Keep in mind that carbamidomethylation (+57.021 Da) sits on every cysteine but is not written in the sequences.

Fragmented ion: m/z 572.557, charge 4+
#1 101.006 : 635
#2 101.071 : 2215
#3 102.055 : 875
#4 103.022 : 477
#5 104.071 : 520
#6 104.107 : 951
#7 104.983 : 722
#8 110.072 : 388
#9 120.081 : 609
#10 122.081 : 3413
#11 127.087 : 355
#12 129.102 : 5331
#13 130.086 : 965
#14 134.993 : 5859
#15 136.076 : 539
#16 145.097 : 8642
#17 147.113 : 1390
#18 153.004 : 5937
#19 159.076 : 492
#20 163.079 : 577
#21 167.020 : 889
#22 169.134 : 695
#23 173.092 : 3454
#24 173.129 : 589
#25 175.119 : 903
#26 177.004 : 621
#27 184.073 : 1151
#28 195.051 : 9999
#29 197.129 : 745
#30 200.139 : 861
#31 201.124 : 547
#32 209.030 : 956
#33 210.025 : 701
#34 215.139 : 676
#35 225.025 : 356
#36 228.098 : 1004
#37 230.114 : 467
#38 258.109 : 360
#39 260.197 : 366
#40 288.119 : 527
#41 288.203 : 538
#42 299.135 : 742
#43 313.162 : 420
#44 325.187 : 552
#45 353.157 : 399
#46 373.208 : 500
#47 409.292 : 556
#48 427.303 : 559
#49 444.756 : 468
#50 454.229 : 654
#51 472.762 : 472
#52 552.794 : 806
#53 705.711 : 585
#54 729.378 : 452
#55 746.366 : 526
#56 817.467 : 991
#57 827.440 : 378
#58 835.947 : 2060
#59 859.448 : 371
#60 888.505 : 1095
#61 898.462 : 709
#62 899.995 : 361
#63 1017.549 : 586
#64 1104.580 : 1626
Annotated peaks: y(1) 147.113, y(2) 260.197, y(7) 817.467, y(8) 888.505, y(8)++ 444.756, y(9) 1017.549, y(10) 1104.580, y(10)++ 552.794, y(15)++ 835.947, y(16)++ 899.995, y(20)+++ 705.711, b(2) 173.092, b(3) 230.114, y(1)-H2O 129.102, y(1)-NH3 130.086, y(15)-NH3++ 827.440, b(4)-H2O 299.135, a(2) 145.097, int. EAG 258.109, int. SEA 288.119, int. PVQ 325.187, int. PVQE 454.229, imm. Q 101.071, imm. E 102.055
What it could be:
- TAGSTAKPVQEISEAGGRWTIK [0.99]
Modified residues: none
Chemical formula: C99H163N29O33
Neutral mass: 2286.199 Da

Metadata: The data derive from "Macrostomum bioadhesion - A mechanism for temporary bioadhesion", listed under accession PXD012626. The origin of the sample is Macrostomum lignano. Enzyme used for proteolysis: trypsin. Peptides were fragmented with HCD and the spectra were recorded on Q Exactive.